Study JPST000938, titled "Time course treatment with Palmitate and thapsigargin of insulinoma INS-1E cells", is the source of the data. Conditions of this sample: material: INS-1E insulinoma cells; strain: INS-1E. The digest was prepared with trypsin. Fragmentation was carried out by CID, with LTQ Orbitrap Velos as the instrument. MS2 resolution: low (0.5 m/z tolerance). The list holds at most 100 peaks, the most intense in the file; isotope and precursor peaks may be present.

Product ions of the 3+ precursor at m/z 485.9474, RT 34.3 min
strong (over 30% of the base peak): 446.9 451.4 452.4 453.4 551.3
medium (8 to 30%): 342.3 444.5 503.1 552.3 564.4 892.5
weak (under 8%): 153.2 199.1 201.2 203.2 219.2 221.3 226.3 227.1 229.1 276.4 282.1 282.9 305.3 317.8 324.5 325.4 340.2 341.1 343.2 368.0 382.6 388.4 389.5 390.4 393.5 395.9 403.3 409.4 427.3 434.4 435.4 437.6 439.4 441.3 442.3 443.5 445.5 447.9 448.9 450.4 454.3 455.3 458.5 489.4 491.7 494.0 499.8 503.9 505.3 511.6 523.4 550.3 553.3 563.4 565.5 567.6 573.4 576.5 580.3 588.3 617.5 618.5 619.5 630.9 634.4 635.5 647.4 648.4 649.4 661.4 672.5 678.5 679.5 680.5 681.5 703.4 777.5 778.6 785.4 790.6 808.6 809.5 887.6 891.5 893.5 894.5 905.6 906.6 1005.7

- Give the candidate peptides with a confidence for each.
  (+304.21)-M(+15.99)VPEDIK(+304.21) - 0.99

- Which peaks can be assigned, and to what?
  y1²⁺ = 226.3, y2²⁺ = 282.9, b4²⁺ = 389.5, y4-H2O²⁺ = 395.9, y5-H2O²⁺ = 444.5, b5²⁺ = 446.9, y1 = 451.4, y5²⁺ = 453.4, y6²⁺ or b6²⁺ = 503.1, b2 = 551.3, b2 M+1 = 552.3, y2 = 564.4, y2 M+1 = 565.5, y3 = 679.5, y3 M+1 = 680.5, b4 = 777.5, b4 M+1 = 778.6, y4 = 808.6, y4 M+1 = 809.5, b5 = 892.5, b5 M+1 = 893.5, y5 = 905.6, y5 M+1 = 906.6